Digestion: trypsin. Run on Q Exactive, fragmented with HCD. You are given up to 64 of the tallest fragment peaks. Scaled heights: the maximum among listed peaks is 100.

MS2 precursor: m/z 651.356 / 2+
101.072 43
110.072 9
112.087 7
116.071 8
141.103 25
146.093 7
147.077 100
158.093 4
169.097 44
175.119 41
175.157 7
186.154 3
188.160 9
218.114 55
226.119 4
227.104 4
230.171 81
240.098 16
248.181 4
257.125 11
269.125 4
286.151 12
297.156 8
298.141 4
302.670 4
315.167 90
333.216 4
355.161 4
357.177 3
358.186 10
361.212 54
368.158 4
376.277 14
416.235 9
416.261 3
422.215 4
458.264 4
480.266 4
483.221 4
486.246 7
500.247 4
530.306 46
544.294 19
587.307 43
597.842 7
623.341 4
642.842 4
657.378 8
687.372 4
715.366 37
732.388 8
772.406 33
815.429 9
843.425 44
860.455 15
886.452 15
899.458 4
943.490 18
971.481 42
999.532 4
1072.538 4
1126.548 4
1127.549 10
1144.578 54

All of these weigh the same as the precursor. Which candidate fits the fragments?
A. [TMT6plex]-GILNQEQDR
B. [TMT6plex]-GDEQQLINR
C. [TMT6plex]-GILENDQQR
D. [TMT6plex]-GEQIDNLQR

Final answer: D, [TMT6plex]-GEQIDNLQR. Per candidate, the matched b and y ions number 1 for A, 1 for B, 2 for C and 9 for D.

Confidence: 0.99
Peak labels: 175.12 y_1; 416.26 y_3; 530.31 y_4; 416.24 b_2; 544.29 b_3; 657.38 b_4; 772.41 b_5; 886.45 b_6; 999.53 b_7; 158.09 y_1-NH3; 286.15 y_2-NH3; 642.84 precursor-NH3(2+); 101.07 immonium Q; 112.09 immonium R-NH3; 230.17 cleaved tag